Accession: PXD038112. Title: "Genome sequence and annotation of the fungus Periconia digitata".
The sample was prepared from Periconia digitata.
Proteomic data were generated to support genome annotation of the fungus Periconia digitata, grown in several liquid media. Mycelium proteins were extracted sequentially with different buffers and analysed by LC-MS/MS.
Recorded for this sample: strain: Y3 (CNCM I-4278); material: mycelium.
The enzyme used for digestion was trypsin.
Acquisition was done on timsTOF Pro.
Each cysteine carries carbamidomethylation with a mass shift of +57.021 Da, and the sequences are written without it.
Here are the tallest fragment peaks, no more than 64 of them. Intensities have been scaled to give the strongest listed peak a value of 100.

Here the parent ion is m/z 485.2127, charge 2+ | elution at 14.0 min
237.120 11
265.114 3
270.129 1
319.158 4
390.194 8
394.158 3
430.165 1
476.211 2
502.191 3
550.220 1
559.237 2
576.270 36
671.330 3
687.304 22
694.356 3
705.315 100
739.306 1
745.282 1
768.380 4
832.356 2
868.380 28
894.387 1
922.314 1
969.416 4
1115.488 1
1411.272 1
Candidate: TYEWADGK (confident, 99%)
Modified residues: none
Theoretical neutral mass: 968.4240 Da
Error: -13.5 ppm
Matched intensity: 92%
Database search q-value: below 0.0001
Protein match: Elongation factor 1-gamma (PDIGIT_LOCUS9541, A0A9W4XWR3)
Residues: 307-314
Species: Periconia digitata
Precursor neutral mass: 968.411 Da
Order not fixed by the main ion series: D6-K8
Peak labels:
237.120 11 a2
265.114 3 b2
270.129 1 unassigned
319.158 4 y3
390.194 8 y4
394.158 3 b3
430.165 1 internal WADG
476.211 2 precursor-H2O 2+
502.191 3 internal EWAD
550.220 1 internal YEWA
559.237 2 y5-NH3
576.270 36 y5
671.330 3 unassigned
687.304 22 y6-H2O
694.356 3 unassigned
705.315 100 y6
739.306 1 unassigned
745.282 1 unassigned
768.380 4 unassigned
832.356 2 unassigned
868.380 28 y7
894.387 1 unassigned
922.314 1 unassigned
969.416 4 precursor
1115.488 1 unassigned
1411.272 1 unassigned